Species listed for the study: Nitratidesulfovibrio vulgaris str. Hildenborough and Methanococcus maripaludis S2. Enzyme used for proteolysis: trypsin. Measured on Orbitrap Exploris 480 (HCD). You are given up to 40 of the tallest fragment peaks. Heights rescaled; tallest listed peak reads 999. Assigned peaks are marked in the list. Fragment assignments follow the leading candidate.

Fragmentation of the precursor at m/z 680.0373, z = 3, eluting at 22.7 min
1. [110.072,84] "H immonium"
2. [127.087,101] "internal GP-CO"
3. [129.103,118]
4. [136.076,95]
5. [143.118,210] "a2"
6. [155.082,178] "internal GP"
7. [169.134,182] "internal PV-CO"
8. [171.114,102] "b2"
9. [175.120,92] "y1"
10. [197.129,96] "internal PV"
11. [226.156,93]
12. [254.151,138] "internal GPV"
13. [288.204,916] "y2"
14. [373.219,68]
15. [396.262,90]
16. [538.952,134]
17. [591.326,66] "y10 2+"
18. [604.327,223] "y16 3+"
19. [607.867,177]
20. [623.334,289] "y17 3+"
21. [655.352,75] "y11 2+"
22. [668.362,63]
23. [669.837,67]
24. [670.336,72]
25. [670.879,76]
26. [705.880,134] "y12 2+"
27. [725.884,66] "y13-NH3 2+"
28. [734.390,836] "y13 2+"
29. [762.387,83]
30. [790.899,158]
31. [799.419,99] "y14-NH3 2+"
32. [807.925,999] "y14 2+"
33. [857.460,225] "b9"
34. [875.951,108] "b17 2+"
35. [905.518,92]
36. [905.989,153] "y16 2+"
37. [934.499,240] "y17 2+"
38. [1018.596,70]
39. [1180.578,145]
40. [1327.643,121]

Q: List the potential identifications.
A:
1. GLGPVFGTQHSTVRPTDLR - very strong